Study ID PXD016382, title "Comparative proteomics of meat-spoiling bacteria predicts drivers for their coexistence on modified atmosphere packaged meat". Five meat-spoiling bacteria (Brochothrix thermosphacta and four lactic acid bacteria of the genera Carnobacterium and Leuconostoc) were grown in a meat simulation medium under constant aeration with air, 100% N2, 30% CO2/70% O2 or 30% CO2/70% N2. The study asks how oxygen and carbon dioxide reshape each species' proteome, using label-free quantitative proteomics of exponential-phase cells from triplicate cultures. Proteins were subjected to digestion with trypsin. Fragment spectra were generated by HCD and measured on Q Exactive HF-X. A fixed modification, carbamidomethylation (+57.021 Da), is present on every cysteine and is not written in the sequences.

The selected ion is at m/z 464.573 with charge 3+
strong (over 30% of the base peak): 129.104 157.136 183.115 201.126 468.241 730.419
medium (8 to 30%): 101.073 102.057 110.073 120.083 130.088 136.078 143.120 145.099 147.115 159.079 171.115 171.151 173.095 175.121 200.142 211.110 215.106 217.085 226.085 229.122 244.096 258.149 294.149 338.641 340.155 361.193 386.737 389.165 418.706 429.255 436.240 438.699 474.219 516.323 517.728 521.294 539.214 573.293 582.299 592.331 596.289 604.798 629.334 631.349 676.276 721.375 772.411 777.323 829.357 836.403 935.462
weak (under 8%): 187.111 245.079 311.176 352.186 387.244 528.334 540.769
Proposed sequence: EVEVVDEAAM(ox)KR (99%)
Chemical formula: C57H98N16O22S | Matched intensity: 31% | Cleavages seen: 7 of 11 | Protein match: Bifunctional protein PyrR (pyrR, A0A4R9CFH5) | Species: Carnobacterium divergens | Observed mass: 1390.697 Da
Interpreted peaks:
175.12  y1
521.29  y4
592.33  y5
721.38  y6
361.19  y6++
836.40  y7
418.71  y7++
468.24  y8++
582.30  y10++
229.12  b2
528.33  y5-CH4SO
352.19  y6-H2O++
436.24  y8-CH4SO++
573.29  y10-H2O++
211.11  b2-H2O
340.16  b3-H2O
102.06  a1
201.13  a2